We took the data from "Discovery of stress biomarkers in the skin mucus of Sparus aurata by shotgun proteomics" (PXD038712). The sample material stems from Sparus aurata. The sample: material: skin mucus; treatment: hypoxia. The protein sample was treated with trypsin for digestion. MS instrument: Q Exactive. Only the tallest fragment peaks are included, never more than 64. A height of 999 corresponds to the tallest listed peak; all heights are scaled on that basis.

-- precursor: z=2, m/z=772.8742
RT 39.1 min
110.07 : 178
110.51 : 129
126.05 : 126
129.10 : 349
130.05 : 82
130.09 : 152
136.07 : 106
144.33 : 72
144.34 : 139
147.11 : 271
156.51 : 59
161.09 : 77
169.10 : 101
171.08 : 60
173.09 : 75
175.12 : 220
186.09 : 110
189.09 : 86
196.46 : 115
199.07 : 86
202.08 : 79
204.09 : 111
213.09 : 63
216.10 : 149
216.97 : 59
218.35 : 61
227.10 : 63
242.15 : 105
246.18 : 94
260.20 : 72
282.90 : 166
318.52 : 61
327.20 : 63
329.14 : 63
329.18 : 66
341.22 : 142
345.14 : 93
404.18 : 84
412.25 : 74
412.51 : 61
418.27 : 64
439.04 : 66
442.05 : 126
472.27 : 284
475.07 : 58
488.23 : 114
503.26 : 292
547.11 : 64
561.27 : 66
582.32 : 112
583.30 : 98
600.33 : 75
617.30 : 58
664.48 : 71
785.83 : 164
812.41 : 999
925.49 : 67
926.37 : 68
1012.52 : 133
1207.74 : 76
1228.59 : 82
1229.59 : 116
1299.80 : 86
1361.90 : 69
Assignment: TSQSESIPDQPEVK 0.99
Chemical formula: C64H105N17O27
Precursor error: -1.8 ppm
Share of listed intensity explained: 42%
Bond coverage: 10 of 13
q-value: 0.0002
Source protein: TBC1 domain family, member 10C (tbc1d10c, A0A671V6P2)
Residues: 998-1011
Measured neutral mass: 1543.734 Da
Order not shown by the fragments: T1-S2, P8-D9, P11-E12
Identified fragments: {"812.41": "y_7", "129.10": "y_1-H2O", "472.27": "y_4", "147.11": "y_1", "130.09": "y_1-NH3", "1012.52": "y_9", "1229.59": "y_11 isotope", "582.32": "y_5-H2O", "583.30": "y_5-NH3", "246.18": "y_2", "345.14": "QSE internal", "189.09": "b_2", "404.18": "b_4", "1228.59": "y_11", "161.09": "a_2", "600.33": "y_5", "925.49": "y_8", "171.08": "b_2-H2O"}